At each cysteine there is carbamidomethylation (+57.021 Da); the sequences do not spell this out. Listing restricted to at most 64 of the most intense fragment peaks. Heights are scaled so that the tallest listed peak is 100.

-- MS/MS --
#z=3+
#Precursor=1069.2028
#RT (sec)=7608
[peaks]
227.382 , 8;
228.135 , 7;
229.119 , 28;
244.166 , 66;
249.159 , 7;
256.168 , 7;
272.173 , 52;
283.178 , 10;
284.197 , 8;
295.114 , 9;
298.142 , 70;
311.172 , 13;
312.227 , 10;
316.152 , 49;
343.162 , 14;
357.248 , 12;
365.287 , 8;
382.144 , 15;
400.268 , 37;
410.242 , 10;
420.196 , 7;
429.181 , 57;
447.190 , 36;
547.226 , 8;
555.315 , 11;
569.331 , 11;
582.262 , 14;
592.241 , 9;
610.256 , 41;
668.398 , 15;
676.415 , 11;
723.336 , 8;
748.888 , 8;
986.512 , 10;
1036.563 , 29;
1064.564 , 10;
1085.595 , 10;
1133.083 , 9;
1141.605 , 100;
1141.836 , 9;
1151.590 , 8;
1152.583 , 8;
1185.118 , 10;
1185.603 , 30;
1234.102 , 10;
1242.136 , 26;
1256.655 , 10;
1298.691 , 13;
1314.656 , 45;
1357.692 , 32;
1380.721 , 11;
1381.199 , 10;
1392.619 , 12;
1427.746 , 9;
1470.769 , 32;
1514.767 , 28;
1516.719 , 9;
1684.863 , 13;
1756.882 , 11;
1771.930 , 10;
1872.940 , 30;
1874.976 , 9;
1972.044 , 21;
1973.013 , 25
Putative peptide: DISMYINSPGGVVTSGLSIYDTMQYIKPR
Estimated confidence: confident, 99%
PTMs: none
Formula: C142H225N35O45S2
Precursor mass error: +1.0 ppm
Share of listed intensity explained: 67%
Bonds covered: 20 of 28
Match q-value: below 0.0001
Observed mass: 3204.587 Da
What each peak is: 228.135 int. IN; 229.119 b2; 256.168 int. GVV; 272.173 y2; 295.114 int. MY; 298.142 b3-H2O; 311.172 int. PGGV; 316.152 b3; 382.144 int. SMY; 400.268 y3; 410.242 int. PGGVV; 429.181 b4-H2O; 447.190 b4; 582.262 a5; 592.241 b5-H2O; 610.256 b5; 676.415 y5; 723.336 b6; 748.888 y12-H2O++; 986.512 y17++; 1036.563 y8; 1064.564 y19++; 1133.083 y21-NH3++; 1141.605 y21++; 1151.590 y9; 1185.118 y22++; 1242.136 y23++; 1298.691 y24++; 1314.656 y10; 1427.746 y11; 1514.767 y12; 1684.863 y14; 1771.930 y15; 1872.940 y16; 1972.044 y17
Another precursor seems to contribute: IVVAGDILTDGAVQGWWIPK [z=2] - 244.166 y2; 312.227 b3; 357.248 y3; 555.315 b6; 668.398 b7; 1357.692 y12; 1470.769 y13

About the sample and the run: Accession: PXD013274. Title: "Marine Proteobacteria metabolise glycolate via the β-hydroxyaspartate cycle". The sample was obtained from Paracoccus denitrificans PD1222. The sample: strain: PD1222; material: cells; time: mid-exponential phase; extract: SDS lysate, tryptic peptides (SP3). Digestion enzyme: trypsin. Acquisition instrument: Q Exactive.